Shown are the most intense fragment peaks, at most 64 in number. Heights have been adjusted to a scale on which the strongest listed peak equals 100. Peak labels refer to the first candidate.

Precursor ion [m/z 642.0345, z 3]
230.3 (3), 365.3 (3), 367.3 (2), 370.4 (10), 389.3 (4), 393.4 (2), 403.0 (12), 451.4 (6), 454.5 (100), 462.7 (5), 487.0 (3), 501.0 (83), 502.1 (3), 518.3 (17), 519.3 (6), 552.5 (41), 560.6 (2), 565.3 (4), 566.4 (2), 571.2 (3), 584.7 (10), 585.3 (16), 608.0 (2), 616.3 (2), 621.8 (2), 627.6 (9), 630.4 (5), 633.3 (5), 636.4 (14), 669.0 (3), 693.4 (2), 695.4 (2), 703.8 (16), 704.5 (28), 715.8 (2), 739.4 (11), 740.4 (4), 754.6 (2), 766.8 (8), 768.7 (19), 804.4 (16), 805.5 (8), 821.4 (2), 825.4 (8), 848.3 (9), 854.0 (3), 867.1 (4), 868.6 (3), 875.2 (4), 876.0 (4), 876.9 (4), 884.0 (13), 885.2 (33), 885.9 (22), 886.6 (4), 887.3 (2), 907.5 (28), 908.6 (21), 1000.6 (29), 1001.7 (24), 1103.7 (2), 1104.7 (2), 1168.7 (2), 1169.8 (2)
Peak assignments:
  365.3 a1
  389.3 y3
  393.4 b1
  518.3 y4
  519.3 y4 M+1
  552.5 y7++
  565.3 b3
  566.4 b3 M+1
  633.3 y5
  636.4 precursor-H2O+++
  693.4 b4
  703.8 b8++
  766.8 y11++
  768.7 b9++
  804.4 b5-NH3
  805.5 b5-NH3 M+1
  821.4 b5
  1103.7 y7
Likeliest peptide: [TMT6plex]-YTAQQLK[TMT6plex]DELTR
Match probability: 0.99
Other candidates: none found
Molecular formula: C79[13C]8H144N20[15N]2O26; Theoretical neutral mass: 1923.0831 Da; Precursor mass error: -0.8 ppm; Matched intensity: 24%; Bond coverage: 7 of 11; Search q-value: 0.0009; From protein: Sde2 N-terminal ubiquitin domain-containing protein (PAPYR_97, A0ABQ8UZV0); Protein positions: 374-385; Protein's organism: Paratrimastix pyriformis; Order taken from the database: T2-A3, L6-K7, L10-R12

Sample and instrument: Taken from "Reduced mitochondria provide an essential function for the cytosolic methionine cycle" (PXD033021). Sample: Paratrimastix pyriformis. Sample details: material: cells; tmt channels: differential centrifugation subcellular fractions (LOPIT). Proteins were digested with trypsin. Acquisition: CID on Orbitrap Fusion. The fragment scans are low resolution (about ±0.5 m/z).